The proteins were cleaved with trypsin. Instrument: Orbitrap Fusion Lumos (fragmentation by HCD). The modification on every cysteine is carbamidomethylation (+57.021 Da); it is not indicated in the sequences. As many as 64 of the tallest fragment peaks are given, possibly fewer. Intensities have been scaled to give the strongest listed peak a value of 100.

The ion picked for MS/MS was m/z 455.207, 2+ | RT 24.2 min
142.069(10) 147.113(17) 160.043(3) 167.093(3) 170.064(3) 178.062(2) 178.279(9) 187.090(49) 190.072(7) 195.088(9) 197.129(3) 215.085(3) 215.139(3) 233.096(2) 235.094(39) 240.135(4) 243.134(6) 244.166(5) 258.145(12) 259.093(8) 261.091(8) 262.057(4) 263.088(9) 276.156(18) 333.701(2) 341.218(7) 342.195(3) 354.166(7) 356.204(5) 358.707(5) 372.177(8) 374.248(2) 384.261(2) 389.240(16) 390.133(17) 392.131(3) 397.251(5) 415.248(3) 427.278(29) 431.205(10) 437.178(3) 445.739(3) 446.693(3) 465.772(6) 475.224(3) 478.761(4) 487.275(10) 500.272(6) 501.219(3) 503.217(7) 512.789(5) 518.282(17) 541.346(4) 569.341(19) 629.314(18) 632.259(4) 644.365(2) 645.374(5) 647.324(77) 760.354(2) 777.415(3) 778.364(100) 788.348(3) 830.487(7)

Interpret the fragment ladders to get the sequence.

The neutral mass of the precursor (m/z 455.207, 2+) is 908.399 Da.

Beginning at water plus a proton (19.018), read the y ions from the C-terminus:
y1 147.113: +128.095 = K
y2 276.156: +129.043 = E
y3 389.240: +113.084 = L/I
y4 518.282: +129.042 = E
y5 647.324: +129.042 = E
y6 778.364: +131.040 = M
From the last y ion to the intact peptide (MH+): 131.04 = M

b series, reading in from the N-terminus, initial value a proton (1.007):
b2 263.088: +262.081 = tentatively D + F, or D + M(+15.99), or M + M, order unknown
b3 392.131: +129.043 = E

Result: MMEELEK, 908.398 Da (calculated). The ladders do not distinguish L from I.

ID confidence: 0.99
Peaks accounted for:
  147.11 y1+
  215.14 EL-CO internal
  233.10 ME-CO internal
  235.09 a2+
  243.13 EL internal
  258.15 y2-H2O+
  259.09 EE internal
  261.09 ME internal
  263.09 b2+
  276.16 y2+
  354.17 EEL-H2O internal
  372.18 EEL internal
  389.24 y3+
  390.13 MEE internal
  392.13 b3+
  446.69 parent-NH3++
  500.27 y4-H2O+
  501.22 EELE internal
  503.22 MEEL internal
  518.28 y4+
  629.31 y5-H2O+
  647.32 y5+
  760.35 y6-H2O+
  778.36 y6+